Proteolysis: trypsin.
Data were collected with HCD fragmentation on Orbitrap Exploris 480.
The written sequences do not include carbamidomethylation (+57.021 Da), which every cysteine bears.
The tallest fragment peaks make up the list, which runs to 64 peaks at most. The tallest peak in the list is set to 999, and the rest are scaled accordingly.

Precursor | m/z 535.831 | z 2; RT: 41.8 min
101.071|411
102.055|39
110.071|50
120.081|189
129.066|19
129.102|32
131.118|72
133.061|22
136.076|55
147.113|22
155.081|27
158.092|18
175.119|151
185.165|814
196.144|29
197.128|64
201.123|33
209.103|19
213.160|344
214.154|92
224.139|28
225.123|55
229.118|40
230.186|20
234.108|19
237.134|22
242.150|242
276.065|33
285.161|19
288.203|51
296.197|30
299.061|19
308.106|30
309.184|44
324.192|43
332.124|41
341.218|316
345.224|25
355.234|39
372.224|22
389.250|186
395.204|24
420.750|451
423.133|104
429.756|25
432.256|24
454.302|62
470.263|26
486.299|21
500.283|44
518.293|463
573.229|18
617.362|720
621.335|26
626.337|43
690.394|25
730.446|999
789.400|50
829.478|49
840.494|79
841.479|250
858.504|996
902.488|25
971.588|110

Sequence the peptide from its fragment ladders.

The neutral mass of the precursor (m/z 535.831, 2+) is 1069.647 Da.

The y-ion series, read from the C-terminus, with a start of 19.018 (water plus a proton):
y1 175.119: +156.101 = R
y2 288.203: +113.084 = L/I
y3 389.250: +101.047 = T
y4 518.293: +129.043 = E
y5 617.362: +99.069 = V
y6 730.446: +113.084 = L/I
y7 858.504: +128.058 = Q
y8 971.588: +113.084 = L/I
Interval from the last y ion to the full peptide (MH+): 99.07 = V

b series, read from the N-terminus, starting from a proton (1.007):
b2 213.160: +212.153 = a gap that could be L/I + V
b3 341.218: +128.058 = Q
b4 454.302: +113.084 = L/I

Match = VLQLVETLR, mass (calc.) = 1069.650 Da. Caveat: nothing in these steps tells L from I.

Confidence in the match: near certain, 99%
Peaks accounted for: 101.071 = immonium Q, 102.055 = immonium E, 158.092 = y1-NH3, 175.119 = y1, 185.165 = a2, 201.123 = internal VE-CO, 213.160 = b2, 214.154 = internal LQ-CO, 229.118 = internal VE, 242.150 = internal LQ, 288.203 = y2, 309.184 = y5²⁺, 324.192 = b3-NH3, 341.218 = b3, 355.234 = internal LQL, 372.224 = y3-NH3, 389.250 = y3, 420.750 = y7-H2O²⁺, 429.756 = y7²⁺, 454.302 = b4, 470.263 = internal QLVE, 486.299 = y8²⁺, 500.283 = y4-H2O, 518.293 = y4, 617.362 = y5, 730.446 = y6, 840.494 = y7-H2O, 841.479 = y7-NH3, 858.504 = y7, 971.588 = y8